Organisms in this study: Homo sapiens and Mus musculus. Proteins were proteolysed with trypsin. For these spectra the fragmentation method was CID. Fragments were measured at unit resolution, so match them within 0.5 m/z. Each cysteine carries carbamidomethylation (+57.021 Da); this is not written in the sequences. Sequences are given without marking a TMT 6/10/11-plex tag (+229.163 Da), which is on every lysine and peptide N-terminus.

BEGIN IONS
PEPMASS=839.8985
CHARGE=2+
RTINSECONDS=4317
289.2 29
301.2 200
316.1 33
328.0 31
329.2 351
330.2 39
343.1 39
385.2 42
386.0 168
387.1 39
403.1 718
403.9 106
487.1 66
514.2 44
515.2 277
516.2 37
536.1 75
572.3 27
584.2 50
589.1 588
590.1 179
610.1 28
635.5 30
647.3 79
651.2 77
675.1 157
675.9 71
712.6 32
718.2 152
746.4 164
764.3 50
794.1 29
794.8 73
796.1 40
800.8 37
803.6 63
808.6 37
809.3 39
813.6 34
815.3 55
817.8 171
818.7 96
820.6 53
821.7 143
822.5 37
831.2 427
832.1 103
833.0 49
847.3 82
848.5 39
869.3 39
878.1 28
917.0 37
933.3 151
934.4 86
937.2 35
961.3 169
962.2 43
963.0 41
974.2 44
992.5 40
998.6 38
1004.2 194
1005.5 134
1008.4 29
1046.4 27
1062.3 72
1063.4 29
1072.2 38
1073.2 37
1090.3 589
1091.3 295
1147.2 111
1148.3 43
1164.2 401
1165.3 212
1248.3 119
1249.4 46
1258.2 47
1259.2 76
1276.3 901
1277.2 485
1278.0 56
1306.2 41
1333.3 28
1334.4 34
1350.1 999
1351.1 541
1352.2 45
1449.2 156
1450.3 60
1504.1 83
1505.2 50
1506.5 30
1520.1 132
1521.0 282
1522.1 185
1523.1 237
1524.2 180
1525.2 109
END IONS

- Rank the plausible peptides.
  VWCATNEGEPMR
Confidence in the match: secure

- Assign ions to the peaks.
  a1 = 301.2, b1 = 329.2, y3-NH3 = 386.0, y3-NH3 isotope = 387.1, y3 = 403.1, y3 isotope = 403.9, a2 = 487.1, b2 = 515.2, b2 isotope = 516.2, y5 = 589.1, y5 isotope = 590.1, a3 = 647.3, b3 = 675.1, b3 isotope = 675.9, y6 = 718.2, b4 = 746.4, b5 = 847.3, b5 isotope = 848.5, y8 = 933.3, y8 isotope = 934.4, b6 = 961.3, b6 isotope = 962.2, y9 = 1004.2, b7 = 1090.3, b7 isotope = 1091.3, b8 or y10-NH3 = 1147.2, y10 = 1164.2, y10 isotope = 1165.3, b9 = 1276.3, b9 isotope = 1277.2, y11-NH3 = 1333.3, y11 = 1350.1, y11 isotope = 1351.1

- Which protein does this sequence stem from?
  E3 ubiquitin-protein ligase UBR4 (Ubr4, A2AN08, Mus musculus), residues 4425 to 4436.

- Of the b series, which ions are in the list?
  b1, b2, b3, b4, b5, b6, b7 and b9.

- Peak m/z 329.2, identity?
  That's b1 at m/z 329.2, in other words the first residue (V), charge 1+.